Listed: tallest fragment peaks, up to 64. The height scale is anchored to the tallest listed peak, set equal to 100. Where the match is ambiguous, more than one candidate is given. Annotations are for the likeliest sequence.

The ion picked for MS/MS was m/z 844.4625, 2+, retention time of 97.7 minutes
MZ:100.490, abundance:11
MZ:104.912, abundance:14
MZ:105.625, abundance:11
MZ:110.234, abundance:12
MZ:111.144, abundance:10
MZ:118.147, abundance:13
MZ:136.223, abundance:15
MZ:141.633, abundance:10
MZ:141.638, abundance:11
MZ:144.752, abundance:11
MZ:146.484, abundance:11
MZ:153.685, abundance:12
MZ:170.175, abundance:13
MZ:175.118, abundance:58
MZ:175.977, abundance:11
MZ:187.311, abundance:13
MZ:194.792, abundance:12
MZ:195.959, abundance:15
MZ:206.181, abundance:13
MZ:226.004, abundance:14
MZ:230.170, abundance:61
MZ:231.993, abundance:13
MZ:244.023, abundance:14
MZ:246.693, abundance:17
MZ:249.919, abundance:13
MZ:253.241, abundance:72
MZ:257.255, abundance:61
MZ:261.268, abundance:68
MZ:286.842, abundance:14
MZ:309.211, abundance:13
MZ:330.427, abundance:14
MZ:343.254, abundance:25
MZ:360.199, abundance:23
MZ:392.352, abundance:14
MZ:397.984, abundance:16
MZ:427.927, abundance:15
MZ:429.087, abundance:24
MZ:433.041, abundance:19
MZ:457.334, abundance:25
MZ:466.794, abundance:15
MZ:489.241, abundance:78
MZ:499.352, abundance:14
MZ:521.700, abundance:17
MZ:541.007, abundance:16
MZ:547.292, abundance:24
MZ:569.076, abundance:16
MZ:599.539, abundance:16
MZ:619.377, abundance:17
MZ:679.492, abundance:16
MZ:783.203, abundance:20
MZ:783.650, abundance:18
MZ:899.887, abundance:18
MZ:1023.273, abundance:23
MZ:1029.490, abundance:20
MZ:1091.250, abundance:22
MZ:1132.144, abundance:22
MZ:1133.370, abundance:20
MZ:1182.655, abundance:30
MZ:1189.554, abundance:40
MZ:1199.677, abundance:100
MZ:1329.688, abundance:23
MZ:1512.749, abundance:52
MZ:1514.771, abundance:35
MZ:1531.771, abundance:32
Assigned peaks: 175.118 y1, 360.199 y3, 489.241 y4, 1189.554 y10, 343.254 b1, 499.352 b2, 1199.677 b8, 1182.655 b8-NH3, 230.170 whole tag
Call: [+229.1629]-LRIETLEDENAR (0.90)
Modifications: a TMT 6/10/11-plex tag on the N-terminus; Formula: C68[13C]4H123N20[15N]O25; Calculated monoisotopic mass: 1686.9104 Da; Precursor mass error: +0.1 ppm; Matched intensity: 28%; Species: Mytilus galloprovincialis; Measured neutral mass: 1686.910 Da; Order not shown by the fragments: I3-D8, N10-A11

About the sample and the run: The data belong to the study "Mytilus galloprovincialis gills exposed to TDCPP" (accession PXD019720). The sample was prepared from Mytilus galloprovincialis. Experimental condition: run type: fraction series; material: gills; mixed conditions: control, solvent control (acetone) and TDCPP 10 µg/L at 7 and 28 days; extract: high pH reversed-phase peptide fraction; fraction: fraction 2. The proteins were cleaved with trypsin. Measured on LTQ Orbitrap Elite.